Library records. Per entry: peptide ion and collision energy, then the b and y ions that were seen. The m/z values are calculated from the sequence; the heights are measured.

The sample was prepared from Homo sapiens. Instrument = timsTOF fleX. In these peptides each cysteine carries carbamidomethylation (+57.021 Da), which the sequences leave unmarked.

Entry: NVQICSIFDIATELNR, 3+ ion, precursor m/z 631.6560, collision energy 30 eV
1077.503 (100) (b9)
1078.553 (100) (y9)
815.408 (60) (b7)
776.395 (51) (y13^2)
931.484 (38) (y8)
962.476 (21) (b8)

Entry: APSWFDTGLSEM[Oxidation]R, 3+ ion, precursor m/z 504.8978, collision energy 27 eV
589.277 (100) (b5)
862.373 (61) (b8)
924.409 (61) (y8)
1071.478 (31) (y9)
326.160 (30) (y5^2)
975.457 (27) (b9)

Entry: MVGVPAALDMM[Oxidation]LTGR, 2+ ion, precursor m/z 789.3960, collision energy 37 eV
724.348 (100) (y6)
952.459 (50) (y8)
1023.496 (50) (y9)
1191.586 (46) (y11)
985.485 (45) (b10)
839.375 (27) (y7)
1094.533 (12) (y10)
593.308 (10) (y5)

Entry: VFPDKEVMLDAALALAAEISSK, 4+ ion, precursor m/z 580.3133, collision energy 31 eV
889.499 (100) (y9)
1002.583 (44) (y10)
716.361 (42) (b6)
705.378 (13) (y7)
946.470 (13) (b8)

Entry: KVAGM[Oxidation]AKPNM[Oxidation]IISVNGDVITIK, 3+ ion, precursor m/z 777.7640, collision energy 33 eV
1052.561 (100) (y20^2)
988.531 (83) (y18^2)
1093.090 (61) (b21^2)
958.557 (40) (y9)
1045.589 (32) (y10)
929.482 (13) (b18^2)

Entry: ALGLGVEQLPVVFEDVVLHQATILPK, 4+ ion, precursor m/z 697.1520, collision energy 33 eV
904.519 (100) (y16^2)
1020.620 (95) (y9)
907.536 (94) (y8)
1077.630 (92) (b11)
854.985 (89) (y15^2)
1009.588 (82) (y18^2)
953.046 (69) (y17^2)
881.509 (53) (b9)

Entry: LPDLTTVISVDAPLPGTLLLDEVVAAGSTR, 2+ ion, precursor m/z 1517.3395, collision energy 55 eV
1039.603 (100) (b10)
889.474 (86) (y9)
940.535 (68) (b9)
1004.501 (63) (y10)
853.503 (33) (b8)

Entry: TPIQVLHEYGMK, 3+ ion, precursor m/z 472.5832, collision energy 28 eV
976.492 (100) (y8)
1217.635 (77) (y10)
1138.589 (68) (b10)
918.504 (50) (b8)
1104.551 (45) (y9)
635.318 (38) (b11^2)
877.424 (17) (y7)